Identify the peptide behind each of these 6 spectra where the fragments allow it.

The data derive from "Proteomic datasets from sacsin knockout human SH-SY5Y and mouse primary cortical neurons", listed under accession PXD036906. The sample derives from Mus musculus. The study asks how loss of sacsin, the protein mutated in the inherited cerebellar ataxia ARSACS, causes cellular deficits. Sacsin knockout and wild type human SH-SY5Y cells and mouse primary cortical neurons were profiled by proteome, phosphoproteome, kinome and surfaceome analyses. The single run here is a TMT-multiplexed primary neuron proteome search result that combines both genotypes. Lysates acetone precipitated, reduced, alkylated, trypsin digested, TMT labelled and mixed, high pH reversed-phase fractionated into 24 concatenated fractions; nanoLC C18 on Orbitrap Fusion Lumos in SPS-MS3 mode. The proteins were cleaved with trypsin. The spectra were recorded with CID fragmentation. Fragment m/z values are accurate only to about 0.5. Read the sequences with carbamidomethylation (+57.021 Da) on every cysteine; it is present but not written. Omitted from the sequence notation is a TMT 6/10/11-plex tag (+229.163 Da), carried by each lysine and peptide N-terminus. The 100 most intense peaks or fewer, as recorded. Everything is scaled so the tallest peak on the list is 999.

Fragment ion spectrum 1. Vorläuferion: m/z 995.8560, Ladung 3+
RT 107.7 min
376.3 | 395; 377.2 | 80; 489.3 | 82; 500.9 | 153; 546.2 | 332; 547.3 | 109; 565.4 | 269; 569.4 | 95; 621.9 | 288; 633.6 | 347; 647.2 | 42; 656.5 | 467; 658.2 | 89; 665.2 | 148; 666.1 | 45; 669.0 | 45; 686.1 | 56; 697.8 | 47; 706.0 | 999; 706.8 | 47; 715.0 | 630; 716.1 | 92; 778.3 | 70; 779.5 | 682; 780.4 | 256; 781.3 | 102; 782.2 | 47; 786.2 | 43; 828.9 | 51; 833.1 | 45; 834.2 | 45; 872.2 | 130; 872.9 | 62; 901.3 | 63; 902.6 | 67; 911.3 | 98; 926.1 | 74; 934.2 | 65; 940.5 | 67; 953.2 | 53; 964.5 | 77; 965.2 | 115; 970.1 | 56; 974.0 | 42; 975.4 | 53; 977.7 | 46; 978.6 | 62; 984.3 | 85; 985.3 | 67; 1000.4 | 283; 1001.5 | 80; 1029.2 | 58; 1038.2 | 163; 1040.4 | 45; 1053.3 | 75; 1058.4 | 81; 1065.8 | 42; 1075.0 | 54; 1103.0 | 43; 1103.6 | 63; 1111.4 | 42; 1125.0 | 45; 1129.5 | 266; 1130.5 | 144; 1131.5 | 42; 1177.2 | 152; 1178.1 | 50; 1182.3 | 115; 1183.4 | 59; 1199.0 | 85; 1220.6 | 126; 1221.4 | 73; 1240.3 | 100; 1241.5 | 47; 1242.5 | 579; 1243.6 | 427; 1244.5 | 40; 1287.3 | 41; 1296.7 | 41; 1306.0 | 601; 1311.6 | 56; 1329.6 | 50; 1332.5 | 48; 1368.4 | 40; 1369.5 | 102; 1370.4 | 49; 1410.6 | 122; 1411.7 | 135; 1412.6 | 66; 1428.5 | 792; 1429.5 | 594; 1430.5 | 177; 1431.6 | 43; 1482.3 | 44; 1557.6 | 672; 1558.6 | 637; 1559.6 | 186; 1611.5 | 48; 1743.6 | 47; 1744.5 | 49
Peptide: TDLVQDVEISVEPSDAFMFSGLK
How sure: 99%
Lower-ranked matches: none close
Explained intensity: 64%; Bonds covered: 13 of 22; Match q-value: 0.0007; From protein: Trafficking protein particle complex subunit 11 (Trappc11, B2RXC1)
Matched peaks: 376.3: y1 | 489.3: y2 | 546.2: y3 | 633.6: y4 | 911.3: y6 | 1058.4: y7 | 828.9: y13²⁺ | 1743.6: y14 | 872.2: y14²⁺ | 658.2: b4 | 786.2: b5 | 901.3: b6 | 1000.4: b7 | 500.9: b7²⁺ | 1242.5: b9 | 621.9: b9²⁺ | 1329.6: b10 | 964.5: b16²⁺ | 1038.2: b17²⁺ | 1103.6: b18²⁺ | 1177.2: b19²⁺ | 1220.6: b20²⁺ | 1306.0: b22²⁺ | 1040.4: y7-H2O | 984.3: y16-H2O²⁺ | 1311.6: b10-H2O | 1240.3: b21-H2O²⁺ | 565.4: y8²⁺ or b8²⁺ | 706.0: b11-H2O²⁺ or y11-H2O²⁺ | 715.0: y11²⁺ or b11²⁺ | 779.5: y12²⁺ or b12²⁺ | 1129.5: y8 or b8 | 1410.6: b11-H2O or y11-H2O | 1411.7: y11-NH3 or b11-NH3 | 1428.5: y11 or b11 | 1557.6: y12 or b12 | 377.2: y1 M+1 | 547.3: y3 M+1 | 1001.5: b7 M+1 | 1243.6: b9 M+1 | 1744.5: y14 M+1

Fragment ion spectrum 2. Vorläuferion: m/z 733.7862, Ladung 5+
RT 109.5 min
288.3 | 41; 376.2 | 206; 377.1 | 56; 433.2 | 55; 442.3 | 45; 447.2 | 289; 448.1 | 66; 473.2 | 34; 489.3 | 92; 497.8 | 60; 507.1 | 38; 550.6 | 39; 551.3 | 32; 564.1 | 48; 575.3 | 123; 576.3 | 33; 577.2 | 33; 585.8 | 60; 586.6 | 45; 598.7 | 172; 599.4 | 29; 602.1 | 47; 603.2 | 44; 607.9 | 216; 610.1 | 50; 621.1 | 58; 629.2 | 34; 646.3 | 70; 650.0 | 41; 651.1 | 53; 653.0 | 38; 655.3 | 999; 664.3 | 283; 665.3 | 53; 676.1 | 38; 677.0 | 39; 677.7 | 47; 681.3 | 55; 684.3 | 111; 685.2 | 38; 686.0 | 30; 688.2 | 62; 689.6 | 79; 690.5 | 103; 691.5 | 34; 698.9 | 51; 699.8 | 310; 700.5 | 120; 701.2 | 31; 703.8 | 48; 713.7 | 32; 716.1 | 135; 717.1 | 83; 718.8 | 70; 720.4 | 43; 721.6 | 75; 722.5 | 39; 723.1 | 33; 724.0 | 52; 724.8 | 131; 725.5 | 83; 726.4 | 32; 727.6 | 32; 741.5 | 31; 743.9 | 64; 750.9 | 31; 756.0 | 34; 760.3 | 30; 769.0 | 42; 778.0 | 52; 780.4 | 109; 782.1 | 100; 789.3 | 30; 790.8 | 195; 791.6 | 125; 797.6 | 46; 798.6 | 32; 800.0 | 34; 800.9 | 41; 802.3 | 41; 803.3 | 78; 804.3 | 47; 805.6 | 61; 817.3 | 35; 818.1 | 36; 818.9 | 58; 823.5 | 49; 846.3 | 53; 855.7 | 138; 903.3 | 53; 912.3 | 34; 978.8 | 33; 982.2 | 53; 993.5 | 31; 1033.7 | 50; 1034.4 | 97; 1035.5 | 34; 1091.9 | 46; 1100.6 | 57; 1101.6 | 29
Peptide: VAPLATTEDSLASIPFIDEPTS(ph)PSIDLQAK
How sure: 80%
Lower-ranked matches: VAPLATTEDSLASIPFIDEPT(ph)SPSIDLQAK [10%]; VAPLATTEDSLASIPFIDEPTSPS(ph)IDLQAK [5%]
These differ only in where the modification sits.
From protein: Rho GTPase-activating protein 23 (Arhgap23, Q69ZH9)
Matched peaks, taking the likeliest candidate: 376.2: y1 | 447.2: y2 | 575.3: y3 | 803.3: y5 | 1034.4: y16²⁺ | 681.3: b5 | 782.1: b6 | 607.9: b10²⁺ | 699.8: b12²⁺ | 684.3: y11-H3PO4²⁺ | 655.3: b11-H2O²⁺ | 664.3: b11²⁺ or b5-NH3 | 377.1: y1 M+1 | 448.1: y2 M+1 | 576.3: y3 M+1 | 804.3: y5 M+1

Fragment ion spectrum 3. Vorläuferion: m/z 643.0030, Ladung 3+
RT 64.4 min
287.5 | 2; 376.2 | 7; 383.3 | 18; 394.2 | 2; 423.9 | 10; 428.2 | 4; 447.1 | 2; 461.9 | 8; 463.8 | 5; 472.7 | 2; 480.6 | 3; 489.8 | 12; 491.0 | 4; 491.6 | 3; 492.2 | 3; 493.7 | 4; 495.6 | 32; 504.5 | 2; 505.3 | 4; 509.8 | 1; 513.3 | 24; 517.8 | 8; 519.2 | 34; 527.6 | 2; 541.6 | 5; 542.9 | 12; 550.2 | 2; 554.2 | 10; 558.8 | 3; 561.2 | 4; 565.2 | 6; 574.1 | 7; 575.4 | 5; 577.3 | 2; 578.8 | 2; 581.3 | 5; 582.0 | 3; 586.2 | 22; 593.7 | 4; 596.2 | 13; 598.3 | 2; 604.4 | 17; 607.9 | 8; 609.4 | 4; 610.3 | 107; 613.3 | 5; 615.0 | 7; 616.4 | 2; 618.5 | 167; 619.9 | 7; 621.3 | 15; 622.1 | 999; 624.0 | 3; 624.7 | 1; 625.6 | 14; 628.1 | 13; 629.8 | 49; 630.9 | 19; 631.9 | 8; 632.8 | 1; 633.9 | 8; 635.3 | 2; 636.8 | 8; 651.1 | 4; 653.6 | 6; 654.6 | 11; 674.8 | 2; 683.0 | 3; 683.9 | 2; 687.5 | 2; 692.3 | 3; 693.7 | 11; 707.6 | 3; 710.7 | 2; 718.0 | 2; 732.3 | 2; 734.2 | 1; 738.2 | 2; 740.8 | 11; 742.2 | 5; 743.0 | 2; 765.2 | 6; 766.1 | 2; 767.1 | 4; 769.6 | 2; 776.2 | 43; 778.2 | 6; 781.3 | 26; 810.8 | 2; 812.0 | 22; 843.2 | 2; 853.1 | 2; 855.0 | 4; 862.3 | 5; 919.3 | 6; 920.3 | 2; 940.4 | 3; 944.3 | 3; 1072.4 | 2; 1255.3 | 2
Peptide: GGSPLTTTQGGS(ph)PTK
How sure: 45%
Lower-ranked matches: GGSPLTTTQGGSPT(ph)K [5%]; GGS(ph)PLTTTQGGSPTK [5%]; other [45%]
These differ only in where the modification sits.
Matched peaks, taking the likeliest candidate: 776.2: b14²⁺ | 781.3: y5-NH3 | 812.0: y14-H2O²⁺ | 610.3: parent-H3PO4³⁺

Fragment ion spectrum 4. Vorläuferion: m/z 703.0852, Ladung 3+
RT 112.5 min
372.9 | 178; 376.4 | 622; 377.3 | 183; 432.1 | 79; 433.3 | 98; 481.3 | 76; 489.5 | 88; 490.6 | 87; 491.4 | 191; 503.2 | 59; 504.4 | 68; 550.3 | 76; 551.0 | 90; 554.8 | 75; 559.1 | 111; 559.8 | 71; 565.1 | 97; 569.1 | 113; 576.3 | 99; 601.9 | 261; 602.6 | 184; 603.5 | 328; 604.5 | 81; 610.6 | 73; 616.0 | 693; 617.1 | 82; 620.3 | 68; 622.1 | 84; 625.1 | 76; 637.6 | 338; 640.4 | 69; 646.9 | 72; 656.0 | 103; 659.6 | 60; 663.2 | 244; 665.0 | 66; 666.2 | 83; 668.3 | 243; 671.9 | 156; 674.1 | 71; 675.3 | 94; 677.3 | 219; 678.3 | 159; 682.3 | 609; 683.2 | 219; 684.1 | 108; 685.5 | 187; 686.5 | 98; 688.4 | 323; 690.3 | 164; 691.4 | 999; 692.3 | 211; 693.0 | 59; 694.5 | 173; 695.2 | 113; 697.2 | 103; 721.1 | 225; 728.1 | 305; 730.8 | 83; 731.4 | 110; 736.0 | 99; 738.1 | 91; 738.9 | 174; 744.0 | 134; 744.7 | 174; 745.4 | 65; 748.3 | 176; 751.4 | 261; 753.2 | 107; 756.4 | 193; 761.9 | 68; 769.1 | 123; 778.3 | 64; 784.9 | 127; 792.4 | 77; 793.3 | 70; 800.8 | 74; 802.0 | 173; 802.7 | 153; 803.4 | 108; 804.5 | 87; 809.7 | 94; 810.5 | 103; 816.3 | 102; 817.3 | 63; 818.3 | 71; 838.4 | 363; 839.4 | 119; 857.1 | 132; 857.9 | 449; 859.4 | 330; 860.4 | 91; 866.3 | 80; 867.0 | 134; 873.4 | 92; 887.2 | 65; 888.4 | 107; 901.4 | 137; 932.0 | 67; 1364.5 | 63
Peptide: LIYTLQSSIDPASLK
How sure: 90%
Lower-ranked matches: none close
Explained intensity: 23%; Bonds covered: 7 of 14; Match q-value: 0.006; From protein: FAT atypical cadherin 1 (Fat1, A0A1L1SQU7)
Matched peaks: 376.4: y1 | 489.5: y2 | 576.3: y3 | 372.9: y5²⁺ | 859.4: y6 | 637.6: y10²⁺ | 694.5: y11²⁺ | 625.1: b9²⁺ | 682.3: b10²⁺ | 616.0: b9-H2O²⁺ | 697.2: parent-H2O³⁺ | 377.3: y1 M+1 | 860.4: y6 M+1

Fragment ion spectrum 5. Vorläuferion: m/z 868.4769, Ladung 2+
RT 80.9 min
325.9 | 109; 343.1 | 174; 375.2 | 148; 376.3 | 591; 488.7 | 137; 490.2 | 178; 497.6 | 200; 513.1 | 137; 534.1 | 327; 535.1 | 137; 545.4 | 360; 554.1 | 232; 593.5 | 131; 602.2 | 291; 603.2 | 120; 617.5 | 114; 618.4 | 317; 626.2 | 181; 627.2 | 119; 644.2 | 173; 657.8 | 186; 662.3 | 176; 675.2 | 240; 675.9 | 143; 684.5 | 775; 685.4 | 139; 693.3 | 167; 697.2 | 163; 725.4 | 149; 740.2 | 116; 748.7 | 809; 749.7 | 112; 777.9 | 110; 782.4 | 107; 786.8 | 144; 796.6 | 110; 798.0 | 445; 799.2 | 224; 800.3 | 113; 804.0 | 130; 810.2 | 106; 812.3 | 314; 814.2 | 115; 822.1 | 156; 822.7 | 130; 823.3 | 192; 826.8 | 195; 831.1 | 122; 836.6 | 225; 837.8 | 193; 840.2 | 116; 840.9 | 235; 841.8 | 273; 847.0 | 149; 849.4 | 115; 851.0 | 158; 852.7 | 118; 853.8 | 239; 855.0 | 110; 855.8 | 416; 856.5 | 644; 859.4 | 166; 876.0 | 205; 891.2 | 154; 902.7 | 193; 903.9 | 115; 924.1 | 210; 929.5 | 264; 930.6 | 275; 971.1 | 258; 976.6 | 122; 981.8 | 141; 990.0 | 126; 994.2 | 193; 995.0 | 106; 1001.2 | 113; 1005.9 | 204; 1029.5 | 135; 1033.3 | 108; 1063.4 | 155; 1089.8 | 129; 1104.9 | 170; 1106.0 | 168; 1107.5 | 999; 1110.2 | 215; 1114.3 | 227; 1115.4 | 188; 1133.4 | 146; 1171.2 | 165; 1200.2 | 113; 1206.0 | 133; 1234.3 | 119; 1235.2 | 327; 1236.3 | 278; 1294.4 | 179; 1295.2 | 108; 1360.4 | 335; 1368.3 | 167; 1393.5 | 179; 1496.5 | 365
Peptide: LVALADCLCDK
How sure: 90%
Lower-ranked matches: none close
Explained intensity: 14%; Bonds covered: 6 of 10; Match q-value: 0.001; From protein: E3 ubiquitin-protein ligase listerin (Ltn1, Q6A009)
Matched peaks: 376.3: y1 | 924.1: y5 | 1110.2: y7 | 1294.4: y9 | 1393.5: y10 | 343.1: b1 | 513.1: b3 | 626.2: b4 | 812.3: b6 | 1360.4: b10 | 697.2: b5 or y10²⁺ | 859.4: parent-H2O²⁺ | 1295.2: y9 M+1

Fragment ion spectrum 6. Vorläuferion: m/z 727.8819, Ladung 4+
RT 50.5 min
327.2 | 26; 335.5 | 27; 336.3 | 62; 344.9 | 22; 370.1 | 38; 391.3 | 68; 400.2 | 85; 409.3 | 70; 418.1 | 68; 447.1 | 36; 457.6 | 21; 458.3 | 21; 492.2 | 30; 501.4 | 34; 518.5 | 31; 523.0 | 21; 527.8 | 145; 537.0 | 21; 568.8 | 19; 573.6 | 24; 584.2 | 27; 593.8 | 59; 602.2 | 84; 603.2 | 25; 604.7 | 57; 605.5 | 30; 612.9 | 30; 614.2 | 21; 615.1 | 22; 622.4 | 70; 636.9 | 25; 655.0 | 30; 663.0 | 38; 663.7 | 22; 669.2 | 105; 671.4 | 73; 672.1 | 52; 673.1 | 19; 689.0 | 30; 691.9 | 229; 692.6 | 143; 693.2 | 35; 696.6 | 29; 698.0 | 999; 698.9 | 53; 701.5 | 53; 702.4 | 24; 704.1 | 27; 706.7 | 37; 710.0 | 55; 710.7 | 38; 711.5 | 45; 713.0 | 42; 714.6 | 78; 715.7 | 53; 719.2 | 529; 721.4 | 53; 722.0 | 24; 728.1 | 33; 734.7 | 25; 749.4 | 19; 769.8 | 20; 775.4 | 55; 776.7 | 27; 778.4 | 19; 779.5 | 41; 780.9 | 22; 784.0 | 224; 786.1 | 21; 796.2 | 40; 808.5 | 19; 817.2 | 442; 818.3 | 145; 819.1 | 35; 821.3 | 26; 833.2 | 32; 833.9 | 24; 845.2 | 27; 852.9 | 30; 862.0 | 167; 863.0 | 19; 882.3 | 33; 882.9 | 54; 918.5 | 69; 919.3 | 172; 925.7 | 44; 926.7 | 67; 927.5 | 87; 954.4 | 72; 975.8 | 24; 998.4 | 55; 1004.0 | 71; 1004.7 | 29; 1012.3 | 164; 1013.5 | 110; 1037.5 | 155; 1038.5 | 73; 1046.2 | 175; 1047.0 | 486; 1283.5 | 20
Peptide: STPSSQPSANGVQTEGLDYDRLK
How sure: 99%
Lower-ranked matches: none close
Explained intensity: 41%; Bonds covered: 7 of 22; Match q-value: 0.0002; From protein: Protein enabled homolog (Enah, Q03173)
Matched peaks: 669.2: y9²⁺ | 784.0: y11²⁺ | 862.0: y13²⁺ | 919.3: y14²⁺ | 1047.0: y17²⁺ | 698.0: y17³⁺ | 418.1: b2 | 602.2: b4 | 817.2: b6 | 1037.5: y17-H2O²⁺ | 400.2: b2-H2O | 603.2: b4 M+1 | 818.3: b6 M+1